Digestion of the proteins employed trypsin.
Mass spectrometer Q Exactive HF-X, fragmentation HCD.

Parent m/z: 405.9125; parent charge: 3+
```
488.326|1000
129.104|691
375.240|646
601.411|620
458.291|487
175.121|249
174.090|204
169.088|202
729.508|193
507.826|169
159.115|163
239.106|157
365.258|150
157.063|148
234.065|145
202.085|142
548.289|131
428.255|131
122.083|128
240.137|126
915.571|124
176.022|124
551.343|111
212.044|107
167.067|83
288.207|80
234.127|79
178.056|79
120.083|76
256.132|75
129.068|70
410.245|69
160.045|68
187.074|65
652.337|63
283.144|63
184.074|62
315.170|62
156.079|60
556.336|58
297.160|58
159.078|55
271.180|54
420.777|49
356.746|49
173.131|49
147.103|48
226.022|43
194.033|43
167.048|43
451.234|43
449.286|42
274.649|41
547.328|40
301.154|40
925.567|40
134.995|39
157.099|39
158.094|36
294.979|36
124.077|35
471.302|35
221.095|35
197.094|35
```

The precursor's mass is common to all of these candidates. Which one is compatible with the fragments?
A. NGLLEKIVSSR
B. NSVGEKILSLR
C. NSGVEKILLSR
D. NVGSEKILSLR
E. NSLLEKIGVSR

Option B. Series b and y, matched ions: 2 for A, 13 for B, 9 for C, 8 for D and 6 for E.

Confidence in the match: fairly high, 90%
What each peak is:
y4 488.326
internal VG-CO 129.104
y3 375.240
y5 601.411
y8^2 458.291
y1 175.121
a2 174.090
y6 729.508
y9^2 507.826
y6^2 365.258
b2 202.085
internal GEKI 428.255
y8 915.571
y10^2 551.343
y2 288.207
internal GE 187.074
b3-H2O 283.144
b2-H2O 184.074
internal GEK 315.170
internal GEK-H2O 297.160
internal GE-CO 159.078
y2-NH3 271.180
y7-H2O^2 420.777
y6-NH3^2 356.746
y8-H2O^2 449.286
b3 301.154
internal VG 157.099
y1-NH3 158.094
y4-NH3 471.302